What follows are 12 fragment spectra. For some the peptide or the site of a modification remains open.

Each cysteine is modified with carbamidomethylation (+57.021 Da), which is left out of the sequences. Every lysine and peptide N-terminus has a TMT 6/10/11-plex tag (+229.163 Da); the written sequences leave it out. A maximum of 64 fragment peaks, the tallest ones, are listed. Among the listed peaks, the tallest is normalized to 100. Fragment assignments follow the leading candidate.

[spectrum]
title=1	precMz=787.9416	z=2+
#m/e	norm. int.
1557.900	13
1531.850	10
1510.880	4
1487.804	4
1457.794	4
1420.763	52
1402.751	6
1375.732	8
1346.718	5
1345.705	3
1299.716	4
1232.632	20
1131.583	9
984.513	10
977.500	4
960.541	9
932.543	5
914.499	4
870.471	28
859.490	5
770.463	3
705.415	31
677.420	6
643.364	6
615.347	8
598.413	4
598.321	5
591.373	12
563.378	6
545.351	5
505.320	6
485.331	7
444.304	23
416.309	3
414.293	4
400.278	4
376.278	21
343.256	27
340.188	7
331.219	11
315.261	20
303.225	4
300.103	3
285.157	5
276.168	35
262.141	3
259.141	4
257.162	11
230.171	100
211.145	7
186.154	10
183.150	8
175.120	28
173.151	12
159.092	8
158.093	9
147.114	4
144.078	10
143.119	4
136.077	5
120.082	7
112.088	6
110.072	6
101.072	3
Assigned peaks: 230.171 intact tag; 276.168 y2; 705.415 b4; 175.120 y1; 870.471 y8; 343.256 b1; 444.304 b2; 1232.632 y11; 315.261 a1; 591.373 b3; 984.513 y9; 1131.583 y10; 960.541 b7; 158.093 y1-NH3; 615.347 y5; 183.150 int. PI-CO; 120.082 F immonium; 340.188 int. PIE; 211.145 int. PI; 677.420 a4; 563.378 a3; 112.088 R-NH3 immonium; 598.321 y5-NH3; 859.490 b6; 932.543 a7; 1299.716 b10; 259.141 y2-NH3; 416.309 a2
First choice: LTFNPGTPIETR
How sure: 98%

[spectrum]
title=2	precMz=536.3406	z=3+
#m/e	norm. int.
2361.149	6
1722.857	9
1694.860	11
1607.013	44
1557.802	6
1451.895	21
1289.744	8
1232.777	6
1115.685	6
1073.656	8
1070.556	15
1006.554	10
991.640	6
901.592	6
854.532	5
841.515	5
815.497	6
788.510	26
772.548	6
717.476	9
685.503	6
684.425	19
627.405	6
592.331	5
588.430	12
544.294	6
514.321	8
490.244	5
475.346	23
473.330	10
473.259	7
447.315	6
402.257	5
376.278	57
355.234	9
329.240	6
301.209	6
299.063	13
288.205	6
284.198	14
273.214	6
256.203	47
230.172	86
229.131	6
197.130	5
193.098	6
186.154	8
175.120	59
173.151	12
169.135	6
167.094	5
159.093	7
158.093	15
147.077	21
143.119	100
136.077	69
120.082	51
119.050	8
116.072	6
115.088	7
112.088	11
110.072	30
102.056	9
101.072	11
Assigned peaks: 230.172 intact tag; 175.120 y1; 120.082 F immonium; 1607.013 precursor; 158.093 y1-NH3; 112.088 R-NH3 immonium; 101.072 Q immonium; 717.476 b2-NH3; 1232.777 b7; 991.640 b5
First choice: KFGVTLQTVR
How sure: 35%
Lower-ranked matches: ATRRPVALPGALR (5%)

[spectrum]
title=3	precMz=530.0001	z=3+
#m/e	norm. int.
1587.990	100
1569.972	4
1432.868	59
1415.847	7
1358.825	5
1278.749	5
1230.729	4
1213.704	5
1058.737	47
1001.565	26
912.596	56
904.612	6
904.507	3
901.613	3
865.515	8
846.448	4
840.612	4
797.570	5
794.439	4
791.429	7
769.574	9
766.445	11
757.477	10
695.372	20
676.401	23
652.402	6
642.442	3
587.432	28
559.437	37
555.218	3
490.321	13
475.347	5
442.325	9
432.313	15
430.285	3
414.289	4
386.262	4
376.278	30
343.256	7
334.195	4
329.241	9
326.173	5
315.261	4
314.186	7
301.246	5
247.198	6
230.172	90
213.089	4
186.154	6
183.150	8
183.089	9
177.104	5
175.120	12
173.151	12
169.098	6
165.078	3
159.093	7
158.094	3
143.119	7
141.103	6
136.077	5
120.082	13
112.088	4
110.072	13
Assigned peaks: 1587.990 precursor; 230.172 intact tag; 912.596 b4; 559.437 a1; 376.278 y1; 587.432 b1; 1001.565 y6; 676.401 y3; 490.321 y2; 769.574 a3; 791.429 y4; 159.093 W immonium; 326.173 int. PLD; 797.570 b3; 904.507 y5
First choice: KPLDWNK
How sure: 95%

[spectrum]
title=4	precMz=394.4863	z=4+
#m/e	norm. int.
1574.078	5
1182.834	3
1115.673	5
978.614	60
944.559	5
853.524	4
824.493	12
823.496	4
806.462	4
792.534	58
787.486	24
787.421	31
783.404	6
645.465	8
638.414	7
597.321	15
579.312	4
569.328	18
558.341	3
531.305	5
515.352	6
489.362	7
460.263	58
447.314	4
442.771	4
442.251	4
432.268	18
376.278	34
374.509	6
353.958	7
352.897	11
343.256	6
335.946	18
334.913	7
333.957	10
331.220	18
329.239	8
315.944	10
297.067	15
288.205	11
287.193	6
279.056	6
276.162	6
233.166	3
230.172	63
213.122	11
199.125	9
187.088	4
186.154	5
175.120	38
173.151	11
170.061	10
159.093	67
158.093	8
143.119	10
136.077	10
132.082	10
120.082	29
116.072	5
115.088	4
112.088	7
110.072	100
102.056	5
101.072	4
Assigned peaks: 110.072 H immonium; 159.093 W immonium; 230.172 intact tag; 978.614 y5; 460.263 b2; 792.534 y4; 175.120 y1; 120.082 F immonium; 331.220 b1; 569.328 a3; 432.268 a2; 597.321 b3; 645.465 y3; 158.093 y1-NH3; 112.088 R-NH3 immonium; 515.352 y2-NH3; 783.404 b4; 1115.673 y6; 102.056 E immonium; 579.312 b3-H2O; 442.251 b2-H2O; 558.341 y6++
First choice: TEHWFLKR
How sure: 95%

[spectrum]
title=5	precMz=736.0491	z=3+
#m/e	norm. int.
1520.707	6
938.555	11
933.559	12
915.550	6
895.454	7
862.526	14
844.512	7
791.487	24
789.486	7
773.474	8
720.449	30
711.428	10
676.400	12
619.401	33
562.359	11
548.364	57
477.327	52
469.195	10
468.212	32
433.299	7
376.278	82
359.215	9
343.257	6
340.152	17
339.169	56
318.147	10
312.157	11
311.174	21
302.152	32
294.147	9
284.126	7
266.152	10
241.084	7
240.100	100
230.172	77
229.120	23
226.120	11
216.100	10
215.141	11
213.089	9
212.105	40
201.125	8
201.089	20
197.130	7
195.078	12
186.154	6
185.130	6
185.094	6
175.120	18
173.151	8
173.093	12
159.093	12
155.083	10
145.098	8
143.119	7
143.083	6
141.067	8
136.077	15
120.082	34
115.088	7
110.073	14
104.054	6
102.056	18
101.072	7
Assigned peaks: nothing assigned
First choice: unassigned

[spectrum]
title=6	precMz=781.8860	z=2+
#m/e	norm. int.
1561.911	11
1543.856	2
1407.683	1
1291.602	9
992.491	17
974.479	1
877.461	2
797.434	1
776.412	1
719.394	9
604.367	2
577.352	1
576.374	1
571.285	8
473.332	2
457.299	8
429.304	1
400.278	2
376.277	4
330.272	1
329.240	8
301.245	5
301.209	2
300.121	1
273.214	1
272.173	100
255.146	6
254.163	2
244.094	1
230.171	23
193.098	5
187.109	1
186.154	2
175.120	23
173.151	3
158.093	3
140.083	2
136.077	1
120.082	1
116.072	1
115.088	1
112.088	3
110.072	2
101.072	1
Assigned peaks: 272.173 y2; 230.171 intact tag; 175.120 y1; 992.491 b7; 719.394 b4; 1291.602 b10; 329.240 b1; 571.285 y5; 457.299 b2; 255.146 y2-NH3; 301.245 a1; 158.093 y1-NH3; 112.088 R-NH3 immonium; 254.163 y2-H2O; 877.461 b6; 604.367 b3; 576.374 a3; 101.072 Q immonium; 120.082 F immonium; 776.412 b5; 300.121 int. DPS; 974.479 b7-H2O; 429.304 a2
First choice: VQFDGTDPSDPR
How sure: 98%

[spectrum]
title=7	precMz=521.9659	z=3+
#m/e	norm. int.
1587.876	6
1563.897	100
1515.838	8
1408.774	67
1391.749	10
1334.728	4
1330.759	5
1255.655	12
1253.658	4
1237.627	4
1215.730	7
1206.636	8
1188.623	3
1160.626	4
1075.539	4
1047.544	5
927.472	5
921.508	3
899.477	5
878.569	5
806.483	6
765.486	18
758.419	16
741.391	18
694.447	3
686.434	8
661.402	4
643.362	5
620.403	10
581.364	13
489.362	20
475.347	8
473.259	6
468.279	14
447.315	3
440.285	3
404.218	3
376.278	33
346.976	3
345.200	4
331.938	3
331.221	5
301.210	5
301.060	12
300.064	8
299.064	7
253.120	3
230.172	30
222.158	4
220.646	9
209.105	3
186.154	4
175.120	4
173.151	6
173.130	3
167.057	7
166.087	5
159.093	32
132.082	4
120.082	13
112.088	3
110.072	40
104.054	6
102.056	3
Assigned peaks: 1563.897 precursor; 376.278 y1; 159.093 W immonium; 230.172 intact tag; 489.362 y2; 741.391 b4-NH3; 758.419 b4; 620.403 y3; 104.054 M immonium; 806.483 y4; 927.472 b5-NH3; 301.210 b1; 1047.544 a6; 1075.539 b6; 1160.626 a7; 1188.623 b7; 921.508 y5; 112.088 R-NH3 immonium
First choice: AWRDWMLK
How sure: 90%

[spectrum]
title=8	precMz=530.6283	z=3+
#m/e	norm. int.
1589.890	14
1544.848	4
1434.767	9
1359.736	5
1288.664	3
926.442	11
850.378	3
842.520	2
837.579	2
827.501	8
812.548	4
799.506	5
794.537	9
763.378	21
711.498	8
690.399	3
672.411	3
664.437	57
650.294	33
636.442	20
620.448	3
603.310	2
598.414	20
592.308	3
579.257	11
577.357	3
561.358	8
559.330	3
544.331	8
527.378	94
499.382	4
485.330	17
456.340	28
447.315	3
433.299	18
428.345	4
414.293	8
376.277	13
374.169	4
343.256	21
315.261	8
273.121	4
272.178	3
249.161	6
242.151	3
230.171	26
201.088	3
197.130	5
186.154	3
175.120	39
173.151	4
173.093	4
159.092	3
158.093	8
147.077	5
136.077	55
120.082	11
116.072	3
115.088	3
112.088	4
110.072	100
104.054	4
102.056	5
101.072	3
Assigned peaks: 110.072 H immonium; 527.378 b3; 664.437 b4; 136.077 Y immonium; 175.120 y1; 650.294 y6; 456.340 b2; 230.171 intact tag; 763.378 y7; 343.256 b1; 636.442 a4; 579.257 y5; 926.442 y8; 315.261 a1; 827.501 b5; 158.093 y1-NH3; 799.506 a5; 104.054 M immonium; 374.169 y3-NH3; 499.382 a3; 112.088 R-NH3 immonium; 273.121 y2-NH3; 428.345 a2; 242.151 int. IAG
First choice: LIAHYIAGMTDR
How sure: 95%

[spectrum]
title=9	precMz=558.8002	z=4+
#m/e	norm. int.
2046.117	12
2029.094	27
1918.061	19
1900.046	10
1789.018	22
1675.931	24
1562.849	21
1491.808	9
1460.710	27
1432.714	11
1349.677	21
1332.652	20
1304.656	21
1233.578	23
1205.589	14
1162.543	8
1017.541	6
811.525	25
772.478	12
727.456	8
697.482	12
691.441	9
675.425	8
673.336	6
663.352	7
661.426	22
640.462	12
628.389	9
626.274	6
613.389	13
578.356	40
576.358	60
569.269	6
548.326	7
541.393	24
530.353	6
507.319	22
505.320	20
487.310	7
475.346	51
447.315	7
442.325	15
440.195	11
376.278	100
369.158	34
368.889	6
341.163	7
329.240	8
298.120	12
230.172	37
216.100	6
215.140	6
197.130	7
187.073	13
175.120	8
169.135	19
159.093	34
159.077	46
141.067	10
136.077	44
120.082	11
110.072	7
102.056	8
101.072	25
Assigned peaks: nothing assigned
First choice: not identified

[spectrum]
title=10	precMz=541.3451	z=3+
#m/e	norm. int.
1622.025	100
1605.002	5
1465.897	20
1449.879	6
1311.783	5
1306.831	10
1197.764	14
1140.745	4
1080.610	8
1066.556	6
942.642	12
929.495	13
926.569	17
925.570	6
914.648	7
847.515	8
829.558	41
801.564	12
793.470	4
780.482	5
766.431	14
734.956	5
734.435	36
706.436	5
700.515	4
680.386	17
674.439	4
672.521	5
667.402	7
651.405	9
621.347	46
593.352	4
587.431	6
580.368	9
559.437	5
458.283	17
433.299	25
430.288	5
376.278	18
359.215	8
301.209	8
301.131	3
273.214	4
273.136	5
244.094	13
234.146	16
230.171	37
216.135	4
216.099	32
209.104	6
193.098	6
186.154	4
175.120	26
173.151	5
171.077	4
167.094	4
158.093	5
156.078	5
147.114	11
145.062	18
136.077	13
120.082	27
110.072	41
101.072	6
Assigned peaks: 1622.025 precursor; 829.558 b3; 110.072 H immonium; 230.171 intact tag; 175.120 y1; 680.386 y6; 1197.764 b7; 942.642 b4; 801.564 a3; 914.648 a4; 587.431 b1; 559.437 a1; 672.521 a2; 158.093 y1-NH3; 793.470 y7; 700.515 b2; 1140.745 b6
First choice: KLEIPTGHIR
How sure: 99%

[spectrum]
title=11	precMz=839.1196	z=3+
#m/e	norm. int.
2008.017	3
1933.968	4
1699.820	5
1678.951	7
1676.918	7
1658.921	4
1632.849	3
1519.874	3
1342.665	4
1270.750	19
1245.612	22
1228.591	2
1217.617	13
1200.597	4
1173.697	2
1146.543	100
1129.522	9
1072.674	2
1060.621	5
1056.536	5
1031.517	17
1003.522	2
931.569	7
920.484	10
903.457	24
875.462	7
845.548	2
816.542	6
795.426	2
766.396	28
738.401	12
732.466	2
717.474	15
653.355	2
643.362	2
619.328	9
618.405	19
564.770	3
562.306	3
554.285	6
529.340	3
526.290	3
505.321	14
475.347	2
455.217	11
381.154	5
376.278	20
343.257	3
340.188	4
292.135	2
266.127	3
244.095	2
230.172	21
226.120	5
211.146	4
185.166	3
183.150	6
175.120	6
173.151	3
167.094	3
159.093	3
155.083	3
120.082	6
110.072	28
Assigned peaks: 1146.543 b9; 110.072 H immonium; 766.396 b6; 903.457 b7; 1245.612 b10; 230.172 intact tag; 376.278 y1; 1270.750 y9; 618.405 y3; 1031.517 b8; 717.474 y4; 505.321 y2; 1217.617 a10; 738.401 a6; 455.217 int. PLED; 619.328 b5; 1129.522 b9-NH3; 875.462 a7; 931.569 y6; 816.542 y5; 183.150 int. PL-CO; 554.285 int. PLEDV; 120.082 F immonium; 1699.820 b14; 381.154 int. HQD; 1060.621 y7; 211.146 int. PL; 340.188 int. PLE; 1342.665 b11; 564.770 b9-H2O++; 266.127 int. HQ; 562.306 b4; 1003.522 a8; 653.355 int. PLEDVV; 1173.697 y8; 244.095 int. QD; 1228.591 b10-NH3
First choice: TGSSGFHQDVPLEDVVIEK
How sure: 99%

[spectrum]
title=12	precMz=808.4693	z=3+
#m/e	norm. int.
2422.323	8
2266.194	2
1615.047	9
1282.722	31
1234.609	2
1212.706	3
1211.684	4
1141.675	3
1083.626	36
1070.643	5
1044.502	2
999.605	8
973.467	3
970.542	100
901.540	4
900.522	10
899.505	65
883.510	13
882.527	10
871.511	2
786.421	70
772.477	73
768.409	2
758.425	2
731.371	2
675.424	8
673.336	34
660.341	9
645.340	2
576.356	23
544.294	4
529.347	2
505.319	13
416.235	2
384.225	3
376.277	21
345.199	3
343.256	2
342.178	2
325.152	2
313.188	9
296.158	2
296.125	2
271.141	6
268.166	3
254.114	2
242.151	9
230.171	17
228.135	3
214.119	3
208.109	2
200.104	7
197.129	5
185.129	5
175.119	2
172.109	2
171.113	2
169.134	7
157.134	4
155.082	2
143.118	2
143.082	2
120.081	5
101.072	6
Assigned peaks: 970.542 b7; 772.477 y5; 786.421 b5; 899.505 b6; 1083.626 b8; 673.336 b4; 1282.722 b10; 576.356 y3; 376.277 y1; 230.171 intact tag; 883.510 y6-NH3; 505.319 y2; 882.527 y6-H2O; 313.188 int. AIQ; 242.151 int. IQ; 675.424 y4; 999.605 y7; 200.104 int. AQ; 169.134 int. PV-CO; 101.072 Q immonium; 271.141 int. QAA; 1070.643 y8; 197.129 int. PV; 185.129 int. LA; 544.294 b3; 1211.684 b9; 157.134 int. LA-CO; 1141.675 y9; 1212.706 y10; 228.135 int. VQ; 214.119 int. AAA; 268.166 int. PVA; 384.225 int. AIQA; 345.199 b1; 758.425 a5; 143.118 int. AV-CO; 342.178 int. QAAA; 172.109 int. AQ-CO; 171.113 int. AV; 645.340 a4; 416.235 b2; 768.409 b5-H2O; 143.082 int. AA; 871.511 a6
First choice: DAQELLAIQAAAVQPVAEK
How sure: 99%

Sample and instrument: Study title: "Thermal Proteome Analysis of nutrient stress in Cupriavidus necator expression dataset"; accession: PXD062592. Organism: Cupriavidus necator H16. Digestion: trypsin. The spectra were recorded on Q Exactive. Where isotope peaks gave a fragment's charge, it was converted to its singly charged m/z.